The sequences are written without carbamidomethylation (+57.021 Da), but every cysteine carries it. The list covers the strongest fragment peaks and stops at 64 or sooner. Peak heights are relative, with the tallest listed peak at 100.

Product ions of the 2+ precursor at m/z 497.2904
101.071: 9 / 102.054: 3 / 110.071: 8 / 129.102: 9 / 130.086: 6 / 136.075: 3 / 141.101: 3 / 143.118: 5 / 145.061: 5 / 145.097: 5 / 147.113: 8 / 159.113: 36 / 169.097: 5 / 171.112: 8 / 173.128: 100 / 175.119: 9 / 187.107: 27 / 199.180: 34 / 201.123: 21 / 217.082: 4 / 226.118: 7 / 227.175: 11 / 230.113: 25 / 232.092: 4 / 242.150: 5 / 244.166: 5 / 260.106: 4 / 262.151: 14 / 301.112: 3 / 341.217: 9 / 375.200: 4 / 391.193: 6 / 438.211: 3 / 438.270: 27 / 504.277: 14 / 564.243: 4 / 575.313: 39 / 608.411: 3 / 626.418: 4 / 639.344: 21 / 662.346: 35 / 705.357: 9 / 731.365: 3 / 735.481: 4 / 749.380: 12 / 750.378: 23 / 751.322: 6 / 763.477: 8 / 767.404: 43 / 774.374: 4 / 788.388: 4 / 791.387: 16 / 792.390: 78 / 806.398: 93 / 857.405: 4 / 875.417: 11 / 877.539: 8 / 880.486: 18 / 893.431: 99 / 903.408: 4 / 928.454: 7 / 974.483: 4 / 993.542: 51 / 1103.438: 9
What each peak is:
y7: 767.404
a2: 199.180
y4: 438.270
y7-NH3: 750.378
y6: 639.344
y8: 880.486
b2: 227.175
y3: 341.217
imm(Q): 101.071
y1-H2O: 129.102
y1: 147.113
y1-NH3: 130.086
y2: 244.166
y7-H2O²⁺: 375.200
First choice: ILQSNPPPK
Match probability: 99%
Chemical formula: C45H76N12O13 | Mass error: +0.8 ppm | Bonds covered: 7 of 8 | Residues whose order the peaks leave open: S4-N5

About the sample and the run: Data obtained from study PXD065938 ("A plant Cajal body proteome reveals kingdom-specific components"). Source organism: Nicotiana benthamiana. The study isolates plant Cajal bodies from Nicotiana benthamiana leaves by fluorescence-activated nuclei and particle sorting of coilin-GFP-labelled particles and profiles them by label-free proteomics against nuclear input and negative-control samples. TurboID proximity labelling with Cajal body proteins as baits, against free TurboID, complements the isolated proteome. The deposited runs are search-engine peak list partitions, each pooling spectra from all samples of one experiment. Sample details: material: leaf nuclear fractions and isolated Cajal bodies; extract: fluorescence-activated sorted nuclei and particles, crosslink reversed; method: label-free, Orbitrap Exploris 480, top20 HCD; pooled peak list. Protease for the digest: trypsin. Fragment m/z values are singly charged equivalents where a charge could be assigned, and as recorded otherwise.